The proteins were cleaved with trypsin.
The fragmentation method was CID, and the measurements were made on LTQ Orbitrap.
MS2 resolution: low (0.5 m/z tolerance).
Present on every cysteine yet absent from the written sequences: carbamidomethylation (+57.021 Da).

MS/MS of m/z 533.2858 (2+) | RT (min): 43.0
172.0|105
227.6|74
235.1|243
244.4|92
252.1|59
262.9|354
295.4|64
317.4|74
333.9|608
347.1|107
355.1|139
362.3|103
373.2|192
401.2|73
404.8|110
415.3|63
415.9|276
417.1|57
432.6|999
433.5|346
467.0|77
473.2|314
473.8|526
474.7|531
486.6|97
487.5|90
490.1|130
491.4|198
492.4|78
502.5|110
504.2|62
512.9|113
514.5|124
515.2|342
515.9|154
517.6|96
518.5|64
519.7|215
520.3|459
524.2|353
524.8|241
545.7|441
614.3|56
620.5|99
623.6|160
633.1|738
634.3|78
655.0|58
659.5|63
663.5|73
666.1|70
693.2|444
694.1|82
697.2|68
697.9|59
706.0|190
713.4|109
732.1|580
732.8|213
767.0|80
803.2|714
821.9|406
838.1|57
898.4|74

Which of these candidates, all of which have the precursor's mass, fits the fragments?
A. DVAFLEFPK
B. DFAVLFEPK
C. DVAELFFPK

Option B: DFAVLFEPK.

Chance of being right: 99%
Interpreted peaks:
ion	m/z
a2	235.1
b2	262.9
b3	333.9
y3-18	355.1
y3	373.2
y4	520.3
precursor-18^2	524.2
y5	633.1
y5+i	634.3
b6	693.2
b6+i	694.1
y6	732.1
y7	803.2